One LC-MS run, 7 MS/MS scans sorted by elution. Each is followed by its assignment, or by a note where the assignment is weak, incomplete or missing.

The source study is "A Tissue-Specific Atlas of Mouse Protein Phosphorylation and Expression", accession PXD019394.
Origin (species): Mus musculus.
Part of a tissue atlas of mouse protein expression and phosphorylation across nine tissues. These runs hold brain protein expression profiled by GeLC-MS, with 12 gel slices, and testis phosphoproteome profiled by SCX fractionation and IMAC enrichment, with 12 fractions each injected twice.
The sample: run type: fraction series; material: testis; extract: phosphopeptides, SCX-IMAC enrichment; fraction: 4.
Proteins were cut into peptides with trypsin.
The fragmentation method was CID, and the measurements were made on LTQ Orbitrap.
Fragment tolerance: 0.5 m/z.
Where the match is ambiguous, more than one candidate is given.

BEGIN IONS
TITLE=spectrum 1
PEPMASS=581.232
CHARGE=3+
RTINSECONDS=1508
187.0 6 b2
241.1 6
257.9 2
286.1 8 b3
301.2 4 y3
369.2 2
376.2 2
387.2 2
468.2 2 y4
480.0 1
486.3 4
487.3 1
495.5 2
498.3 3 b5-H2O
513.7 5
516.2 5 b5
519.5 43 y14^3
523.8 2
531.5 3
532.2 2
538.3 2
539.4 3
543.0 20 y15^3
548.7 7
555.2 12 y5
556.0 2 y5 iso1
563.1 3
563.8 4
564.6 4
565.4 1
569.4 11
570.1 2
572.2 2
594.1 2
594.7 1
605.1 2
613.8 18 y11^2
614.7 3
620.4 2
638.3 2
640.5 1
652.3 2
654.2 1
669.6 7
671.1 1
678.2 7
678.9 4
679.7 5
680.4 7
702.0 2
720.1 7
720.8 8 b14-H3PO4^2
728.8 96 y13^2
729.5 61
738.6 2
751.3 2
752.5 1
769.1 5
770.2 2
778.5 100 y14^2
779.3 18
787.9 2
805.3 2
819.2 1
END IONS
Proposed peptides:
* DAVTEGNHS(+79.97)PVSS(+79.97)PGK - strong

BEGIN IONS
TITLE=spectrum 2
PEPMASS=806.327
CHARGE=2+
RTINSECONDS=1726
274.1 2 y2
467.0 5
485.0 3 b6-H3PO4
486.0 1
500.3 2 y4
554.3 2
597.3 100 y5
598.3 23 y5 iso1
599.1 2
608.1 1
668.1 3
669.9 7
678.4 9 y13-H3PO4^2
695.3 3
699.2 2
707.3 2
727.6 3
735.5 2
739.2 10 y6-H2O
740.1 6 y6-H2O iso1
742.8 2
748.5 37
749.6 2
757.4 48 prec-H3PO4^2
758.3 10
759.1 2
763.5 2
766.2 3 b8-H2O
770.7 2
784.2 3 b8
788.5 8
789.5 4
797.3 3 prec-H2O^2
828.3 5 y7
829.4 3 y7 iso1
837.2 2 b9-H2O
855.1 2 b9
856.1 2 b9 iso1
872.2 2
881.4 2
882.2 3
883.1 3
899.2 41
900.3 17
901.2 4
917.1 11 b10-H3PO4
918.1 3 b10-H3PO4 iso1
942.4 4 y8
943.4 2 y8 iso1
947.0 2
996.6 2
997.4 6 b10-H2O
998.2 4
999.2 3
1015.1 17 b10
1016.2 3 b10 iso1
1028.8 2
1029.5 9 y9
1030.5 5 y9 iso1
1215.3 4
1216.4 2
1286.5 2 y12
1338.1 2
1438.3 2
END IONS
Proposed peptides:
* ASS(+79.97)AGESNAC(+57.02)PPEVR - strong
* AS(+79.97)SAGESNAC(+57.02)PPEVR - very weak
Positional isomers that this scan does not fully resolve.

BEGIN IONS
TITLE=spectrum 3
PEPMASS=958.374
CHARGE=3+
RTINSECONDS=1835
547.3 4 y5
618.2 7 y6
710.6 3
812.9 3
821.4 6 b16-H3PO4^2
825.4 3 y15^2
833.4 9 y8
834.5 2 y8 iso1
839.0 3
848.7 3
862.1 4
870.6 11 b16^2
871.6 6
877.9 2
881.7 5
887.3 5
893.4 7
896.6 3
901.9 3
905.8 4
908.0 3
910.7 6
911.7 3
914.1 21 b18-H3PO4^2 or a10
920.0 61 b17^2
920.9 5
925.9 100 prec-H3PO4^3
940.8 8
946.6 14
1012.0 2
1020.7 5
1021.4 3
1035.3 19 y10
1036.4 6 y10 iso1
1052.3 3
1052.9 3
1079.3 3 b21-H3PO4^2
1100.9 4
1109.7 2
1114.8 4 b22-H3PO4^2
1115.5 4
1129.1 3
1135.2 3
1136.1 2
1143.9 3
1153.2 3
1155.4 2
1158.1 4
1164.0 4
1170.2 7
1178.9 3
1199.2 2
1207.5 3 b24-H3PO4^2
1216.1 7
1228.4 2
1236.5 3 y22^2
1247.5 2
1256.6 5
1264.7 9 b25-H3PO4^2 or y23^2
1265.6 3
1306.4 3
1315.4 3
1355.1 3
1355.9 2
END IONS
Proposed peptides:
* SGSLGSS(+79.97)NGDS(+79.97)DTEREVSDSQAGQNTK - weak
* SGSLGS(+79.97)SNGDS(+79.97)DTEREVSDSQAGQNTK - very weak
* SGSLGS(+79.97)S(+79.97)NGDSDTEREVSDSQAGQNTK - very weak
Positional isomers that this scan does not fully resolve.

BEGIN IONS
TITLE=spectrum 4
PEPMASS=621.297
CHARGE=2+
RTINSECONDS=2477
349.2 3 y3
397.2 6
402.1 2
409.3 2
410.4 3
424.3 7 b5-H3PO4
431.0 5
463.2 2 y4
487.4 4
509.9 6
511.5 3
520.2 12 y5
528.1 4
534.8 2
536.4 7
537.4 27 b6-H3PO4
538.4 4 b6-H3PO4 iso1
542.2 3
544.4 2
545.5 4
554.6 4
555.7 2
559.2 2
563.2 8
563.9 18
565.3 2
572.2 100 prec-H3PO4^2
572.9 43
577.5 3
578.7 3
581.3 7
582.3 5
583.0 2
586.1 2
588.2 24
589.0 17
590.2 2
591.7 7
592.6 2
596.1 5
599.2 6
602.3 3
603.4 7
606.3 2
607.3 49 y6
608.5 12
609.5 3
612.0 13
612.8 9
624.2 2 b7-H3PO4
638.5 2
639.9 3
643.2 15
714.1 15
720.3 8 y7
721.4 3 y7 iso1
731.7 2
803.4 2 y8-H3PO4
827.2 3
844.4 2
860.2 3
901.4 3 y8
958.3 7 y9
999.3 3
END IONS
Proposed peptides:
* LGLGT(+79.97)ISGNSSR - very strong

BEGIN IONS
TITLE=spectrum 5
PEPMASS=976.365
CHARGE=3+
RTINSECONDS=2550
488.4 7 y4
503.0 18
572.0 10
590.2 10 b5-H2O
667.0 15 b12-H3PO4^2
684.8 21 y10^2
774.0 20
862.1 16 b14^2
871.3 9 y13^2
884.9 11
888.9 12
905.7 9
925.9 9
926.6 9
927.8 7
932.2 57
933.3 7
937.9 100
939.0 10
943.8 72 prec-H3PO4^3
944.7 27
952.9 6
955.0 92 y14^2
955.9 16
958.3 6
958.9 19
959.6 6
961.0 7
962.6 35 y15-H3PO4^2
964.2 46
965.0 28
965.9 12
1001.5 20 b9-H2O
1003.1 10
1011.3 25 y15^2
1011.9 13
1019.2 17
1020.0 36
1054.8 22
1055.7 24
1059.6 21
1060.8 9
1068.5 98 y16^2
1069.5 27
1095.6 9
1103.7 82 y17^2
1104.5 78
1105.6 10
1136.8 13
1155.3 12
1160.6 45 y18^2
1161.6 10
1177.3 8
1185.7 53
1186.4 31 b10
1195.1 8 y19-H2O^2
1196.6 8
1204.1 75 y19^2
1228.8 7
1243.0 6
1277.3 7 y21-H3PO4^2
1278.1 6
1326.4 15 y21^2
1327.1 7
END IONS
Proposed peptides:
* EM(+15.99)DESLANLS(+79.97)EDEYYS(+79.97)EEERNAK - moderate
* EM(+15.99)DESLANLS(+79.97)EDEYY(+79.97)SEEERNAK - very weak
* EM(+15.99)DESLANLS(+79.97)EDEY(+79.97)YSEEERNAK - very weak
Positional isomers that this scan does not fully resolve.

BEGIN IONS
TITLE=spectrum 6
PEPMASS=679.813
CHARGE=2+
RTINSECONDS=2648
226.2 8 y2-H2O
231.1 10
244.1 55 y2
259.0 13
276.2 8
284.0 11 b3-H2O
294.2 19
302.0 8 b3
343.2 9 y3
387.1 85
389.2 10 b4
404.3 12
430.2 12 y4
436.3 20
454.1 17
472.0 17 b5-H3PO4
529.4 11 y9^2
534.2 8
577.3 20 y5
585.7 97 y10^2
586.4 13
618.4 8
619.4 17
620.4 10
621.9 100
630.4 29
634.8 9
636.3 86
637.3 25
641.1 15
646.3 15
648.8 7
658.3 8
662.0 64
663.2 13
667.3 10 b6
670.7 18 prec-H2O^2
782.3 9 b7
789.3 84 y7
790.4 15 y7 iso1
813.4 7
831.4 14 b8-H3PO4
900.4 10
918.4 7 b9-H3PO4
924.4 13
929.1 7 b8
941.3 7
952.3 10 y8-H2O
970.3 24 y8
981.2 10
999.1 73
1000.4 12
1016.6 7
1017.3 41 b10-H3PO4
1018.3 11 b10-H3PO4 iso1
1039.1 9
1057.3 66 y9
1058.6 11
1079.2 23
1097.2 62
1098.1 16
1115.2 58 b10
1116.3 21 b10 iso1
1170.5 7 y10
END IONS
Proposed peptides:
* TSLST(+79.97)PDFSVPK - very strong

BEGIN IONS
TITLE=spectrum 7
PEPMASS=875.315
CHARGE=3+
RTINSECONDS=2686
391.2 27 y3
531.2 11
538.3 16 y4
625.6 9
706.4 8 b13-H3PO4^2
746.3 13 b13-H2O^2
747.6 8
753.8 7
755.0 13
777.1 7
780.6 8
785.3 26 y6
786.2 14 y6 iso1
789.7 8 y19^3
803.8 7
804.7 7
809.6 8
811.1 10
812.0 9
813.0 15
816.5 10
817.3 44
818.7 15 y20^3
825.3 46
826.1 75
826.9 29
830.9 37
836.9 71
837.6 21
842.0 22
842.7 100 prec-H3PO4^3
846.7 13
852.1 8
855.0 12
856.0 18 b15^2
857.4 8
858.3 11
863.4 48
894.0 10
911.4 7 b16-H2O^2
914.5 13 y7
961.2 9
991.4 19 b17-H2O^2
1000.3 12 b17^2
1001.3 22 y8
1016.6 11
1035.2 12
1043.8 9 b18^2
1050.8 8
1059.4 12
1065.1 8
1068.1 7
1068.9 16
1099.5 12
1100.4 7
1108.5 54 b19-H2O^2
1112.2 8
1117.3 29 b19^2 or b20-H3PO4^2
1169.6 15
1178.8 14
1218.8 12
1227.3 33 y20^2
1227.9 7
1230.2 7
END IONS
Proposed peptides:
* AVSGYQS(+79.97)HDDS(+79.97)SDNSEC(+57.02)SFPFK - very weak
* AVS(+79.97)GYQS(+79.97)HDDSSDNSEC(+57.02)SFPFK - very weak
* AVS(+79.97)GYQSHDDS(+79.97)SDNSEC(+57.02)SFPFK - very weak
* AVS(+79.97)GYQSHDDSS(+79.97)DNSEC(+57.02)SFPFK - very weak
Positional isomers that this scan does not fully resolve.